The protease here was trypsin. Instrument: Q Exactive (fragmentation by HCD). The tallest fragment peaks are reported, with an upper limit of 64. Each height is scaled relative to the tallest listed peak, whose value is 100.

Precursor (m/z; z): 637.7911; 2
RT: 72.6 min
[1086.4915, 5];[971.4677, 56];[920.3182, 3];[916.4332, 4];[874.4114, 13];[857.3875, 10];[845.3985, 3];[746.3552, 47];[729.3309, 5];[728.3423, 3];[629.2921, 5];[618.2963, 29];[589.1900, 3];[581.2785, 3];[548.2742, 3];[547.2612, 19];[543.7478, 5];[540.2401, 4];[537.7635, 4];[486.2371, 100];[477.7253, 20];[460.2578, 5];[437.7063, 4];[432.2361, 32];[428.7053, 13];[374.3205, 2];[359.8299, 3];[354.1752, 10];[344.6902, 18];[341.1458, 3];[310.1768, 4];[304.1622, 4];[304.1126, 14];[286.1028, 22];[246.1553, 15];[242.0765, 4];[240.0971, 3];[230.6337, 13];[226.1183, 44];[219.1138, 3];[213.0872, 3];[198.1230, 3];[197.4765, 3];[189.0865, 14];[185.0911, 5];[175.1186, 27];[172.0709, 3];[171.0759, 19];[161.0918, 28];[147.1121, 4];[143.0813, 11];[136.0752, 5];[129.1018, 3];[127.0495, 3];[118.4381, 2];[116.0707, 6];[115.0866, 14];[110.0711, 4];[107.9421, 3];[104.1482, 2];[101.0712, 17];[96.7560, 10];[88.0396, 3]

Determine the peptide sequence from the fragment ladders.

Precursor m/z 637.7911, charge 2+, neutral mass 1273.568 Da.

y series, read from the C-terminus, beginning at water plus a proton (19.018):
y1 175.1186: +156.1008 = R
y2 246.1553: +71.0367 = A
y3 432.2361: +186.0808 = W
y4 547.2612: +115.0251 = D
y5 618.2963: +71.0351 = A
y6 746.3552: +128.0589 = Q
y7 874.4114: +128.0562 = Q
y8 971.4677: +97.0563 = P
y9 1086.4915: +115.0238 = D
The whole peptide (MH+) lies 188.08 above the last y ion, matching a gap (could be S + T, in either order)

b ions in order from the N-terminus, measured from a proton (1.007):
b2 189.0865: +188.0792 = a gap (could be G + M, or S + T, in either order)
b3 304.1126: +115.0261 = D

So far the sequence reads [gap 188.0792]DPQQADWAR, with masses in place of the unread parts.

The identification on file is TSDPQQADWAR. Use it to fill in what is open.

TS accounts for the 188.0792 gap (calc. 188.080).
Whole peptide: calculated 1273.569 Da, measured 1273.568.

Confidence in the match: 99%
Matched peaks: y1 +R (175.1186), y2 +A (246.1553), y3 +W (432.2361), y4 +D (547.2612), y5 +A (618.2963), y6 +Q (746.3552), y7 +Q (874.4114), y7 2+ (437.7063), y8 +P (971.4677), y8 2+ (486.2371), y9 +D (1086.4915), y9 2+ (543.7478), b2 +TS (189.0865), b3 +D (304.1126), y6-H2O (728.3423), y6-NH3 (729.3309), y7-NH3 (857.3875), y7-H2O 2+ (428.7053), y8-NH3 2+ (477.7253), b2-H2O (171.0759), b3-H2O (286.1028), a2 (161.0918), internal-DP-CO (185.0911), internal-PQ-CO (198.1230), internal-DP (213.0872), internal-PQ (226.1183), internal-DPQ (341.1458), internal-PQQ (354.1752), internal-PQQAD (540.2401), imm. D (88.0396), imm. Q (101.0712)